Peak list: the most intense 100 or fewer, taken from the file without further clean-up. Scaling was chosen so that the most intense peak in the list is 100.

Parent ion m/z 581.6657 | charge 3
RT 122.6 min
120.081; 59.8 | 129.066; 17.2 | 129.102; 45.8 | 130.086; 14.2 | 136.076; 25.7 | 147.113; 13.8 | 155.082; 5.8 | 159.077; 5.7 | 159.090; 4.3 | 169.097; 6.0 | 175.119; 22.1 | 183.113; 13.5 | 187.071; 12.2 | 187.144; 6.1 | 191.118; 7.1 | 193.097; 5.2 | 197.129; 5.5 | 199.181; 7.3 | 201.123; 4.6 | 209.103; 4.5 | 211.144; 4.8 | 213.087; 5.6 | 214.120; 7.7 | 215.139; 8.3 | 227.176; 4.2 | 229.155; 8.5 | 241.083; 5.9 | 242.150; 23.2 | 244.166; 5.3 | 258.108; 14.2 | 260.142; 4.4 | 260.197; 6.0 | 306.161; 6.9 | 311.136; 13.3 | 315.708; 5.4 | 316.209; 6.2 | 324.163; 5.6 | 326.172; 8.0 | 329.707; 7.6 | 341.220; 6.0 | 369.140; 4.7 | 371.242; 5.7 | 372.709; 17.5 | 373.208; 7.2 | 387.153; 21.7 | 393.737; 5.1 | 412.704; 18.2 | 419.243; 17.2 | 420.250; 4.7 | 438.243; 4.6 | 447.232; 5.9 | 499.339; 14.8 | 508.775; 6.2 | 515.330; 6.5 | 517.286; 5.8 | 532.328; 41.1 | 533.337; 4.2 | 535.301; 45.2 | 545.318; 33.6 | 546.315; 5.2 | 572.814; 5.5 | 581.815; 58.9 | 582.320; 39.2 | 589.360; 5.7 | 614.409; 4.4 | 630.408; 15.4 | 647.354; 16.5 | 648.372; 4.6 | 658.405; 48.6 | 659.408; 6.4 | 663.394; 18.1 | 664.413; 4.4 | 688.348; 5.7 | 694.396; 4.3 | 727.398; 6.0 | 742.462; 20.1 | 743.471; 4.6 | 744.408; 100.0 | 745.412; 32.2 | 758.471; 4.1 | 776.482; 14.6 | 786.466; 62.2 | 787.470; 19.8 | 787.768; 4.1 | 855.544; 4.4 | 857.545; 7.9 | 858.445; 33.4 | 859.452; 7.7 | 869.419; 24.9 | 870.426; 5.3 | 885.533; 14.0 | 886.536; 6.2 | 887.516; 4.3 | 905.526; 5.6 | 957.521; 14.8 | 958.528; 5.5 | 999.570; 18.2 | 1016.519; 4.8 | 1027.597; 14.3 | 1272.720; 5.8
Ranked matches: {"FRQLIQVNPDILMR": "90%"}
Mods: none; Formula: C78H131N23O20S; From protein: cAMP-activated global transcriptional regulator CRP (crp, P0ACK0); Residues: 103-116; Organism: Escherichia coli
Labelled peaks: 120.081 F immonium, 175.119 y1, 199.181 int. LI-CO, 213.087 int. PD, 214.120 int. VN, 227.176 int. LI, 242.150 int. QL, 306.161 y2, 326.172 int. PDI, 329.707 b5(2+), 341.220 int. IQV, 372.709 y6(2+), 373.208 y6(2+) 13C, 393.737 b6(2+), 419.243 y3, 532.328 y4, 533.337 y4 13C, 545.318 b4, 630.408 a5, 647.354 y5, 658.405 b5, 659.408 b5 13C, 744.408 y6, 745.412 y6 13C, 758.471 a6, 786.466 b6, 787.470 b6 13C, 858.445 y7, 859.452 y7 13C, 885.533 b7, 886.536 b7 13C, 957.521 y8, 958.528 y8 13C, 999.570 b8

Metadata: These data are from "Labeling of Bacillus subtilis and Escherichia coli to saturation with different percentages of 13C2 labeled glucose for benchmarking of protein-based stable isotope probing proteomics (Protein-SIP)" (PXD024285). Species listed for the study: Escherichia coli and Bacillus subtilis subsp. subtilis 6051-HGW. Recorded for this sample: strain: K12; material: cells; medium: M9 minimal medium with glucose; treatment: glucose-2-13C labeling; dose: 0% 13C2 glucose (natural abundance). Protein cleavage by trypsin. Acquired on Q Exactive Plus with HCD.